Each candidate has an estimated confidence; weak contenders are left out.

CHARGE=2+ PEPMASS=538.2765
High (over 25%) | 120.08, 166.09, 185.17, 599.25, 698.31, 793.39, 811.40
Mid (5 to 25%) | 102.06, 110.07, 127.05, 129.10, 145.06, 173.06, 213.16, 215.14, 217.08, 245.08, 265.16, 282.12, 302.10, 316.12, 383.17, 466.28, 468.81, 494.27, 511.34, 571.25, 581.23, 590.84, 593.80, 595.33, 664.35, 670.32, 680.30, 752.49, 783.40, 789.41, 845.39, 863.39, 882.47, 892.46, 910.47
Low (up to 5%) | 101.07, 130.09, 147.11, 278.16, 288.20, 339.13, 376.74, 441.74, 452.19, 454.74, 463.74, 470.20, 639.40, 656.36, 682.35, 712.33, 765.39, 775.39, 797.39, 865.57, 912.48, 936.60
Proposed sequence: LVSGHTSEVF (prob. 99%)
Mods: none
Chemical formula: C48H74N12O16
Error: +3.6 ppm
Intensity explained: 64%
Cleavages seen: 5 of 9
Residues whose order the peaks leave open: L1-V2, S3-H5, S7-E8
Explained peaks: 102.06 [E immonium] | 110.07 [H immonium] | 120.08 [F immonium] | 127.05 [internal SG-H2O] | 145.06 [internal SG] | 166.09 [y1] | 185.17 [a2] | 213.16 [b2] | 217.08 [internal SE] | 265.16 [y2] | 282.12 [internal SGH] | 383.17 [internal SGHT] | 466.28 [a5] | 494.27 [b5] | 595.33 [b6] | 664.35 [b7-H2O] | 793.39 [b8-H2O] | 811.40 [b8] | 845.39 [y8-H2O] | 863.39 [y8] | 882.47 [a9] | 892.46 [b9-H2O] | 910.47 [b9]

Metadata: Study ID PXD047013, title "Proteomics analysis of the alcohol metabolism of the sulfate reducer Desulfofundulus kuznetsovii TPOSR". The biological material was derived from Desulfofundulus sp. TPOSR. Protease used: trypsin. How were the spectra acquired? On Orbitrap Exploris 480, using HCD.